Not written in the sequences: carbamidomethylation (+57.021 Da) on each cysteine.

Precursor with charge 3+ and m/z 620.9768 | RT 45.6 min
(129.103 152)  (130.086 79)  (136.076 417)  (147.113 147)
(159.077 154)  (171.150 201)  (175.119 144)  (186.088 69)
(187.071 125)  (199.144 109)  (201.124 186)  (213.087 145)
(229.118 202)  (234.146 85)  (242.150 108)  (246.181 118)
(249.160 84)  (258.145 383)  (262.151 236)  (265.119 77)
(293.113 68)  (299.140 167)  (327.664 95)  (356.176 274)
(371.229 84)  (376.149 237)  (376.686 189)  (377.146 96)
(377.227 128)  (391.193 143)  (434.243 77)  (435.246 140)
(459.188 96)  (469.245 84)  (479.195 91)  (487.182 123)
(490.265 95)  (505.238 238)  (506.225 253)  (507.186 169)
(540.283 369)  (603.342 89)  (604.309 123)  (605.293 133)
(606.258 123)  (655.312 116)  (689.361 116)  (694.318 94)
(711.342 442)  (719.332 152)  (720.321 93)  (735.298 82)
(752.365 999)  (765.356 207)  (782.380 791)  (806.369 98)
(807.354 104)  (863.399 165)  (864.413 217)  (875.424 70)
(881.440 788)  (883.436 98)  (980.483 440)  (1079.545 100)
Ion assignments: y1 +K = 147.113 | y2 +V = 246.181 | y5 +DYM = 655.312 | y6 +P = 752.365 | y6^2 = 376.686 | y8 +VE = 980.483 | y9 +V = 1079.545 | y11^2 +GA = 604.309 | b5 = 469.245 | b6 +A = 540.283 | b7^2 +N = 327.664 | b8 +G = 711.342 | b8^2 = 356.176 | b9 +A = 782.380 | b10 +V = 881.440 | y1-H2O = 129.103 | y1-NH3 = 130.086 | y7-H2O = 863.399 | b8-NH3 = 694.318 | b9-NH3 = 765.356 | b10-NH3 = 864.413 | VV-CO internal = 171.150 | AN internal = 186.088 | VV internal = 199.144 | VE-CO internal = 201.124 | DP internal = 213.087 | VE internal = 229.118 | PDY internal = 376.149 | PDYMV internal = 606.258 | imm. Y = 136.076
Likeliest peptide: KGDPAANGAVVEPDYMVK
ID confidence: 99%
Other possibilities: none in contention
PTMs: none | Chemical formula: C81H129N21O27S | Calculated mass: 1859.9087 Da | Mass error: -0.1 ppm | Matched intensity: 64% | Cleavages seen: 10 of 17 | From protein: Peptidyl-prolyl cis-trans isomerase (Pden_1916, A1B3B6) | Precursor neutral mass: 1859.909 Da | Residues the ladder does not order: K1-A5, V11-E12, D14-M16

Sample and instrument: Organism(s): Paracoccus denitrificans PD1222. Recorded for this sample: strain: PD1222; material: cells; time: mid-exponential phase; extract: SDS lysate, tryptic peptides (SP3). Digestion enzyme: trypsin. Mass spectrometer used: Q Exactive.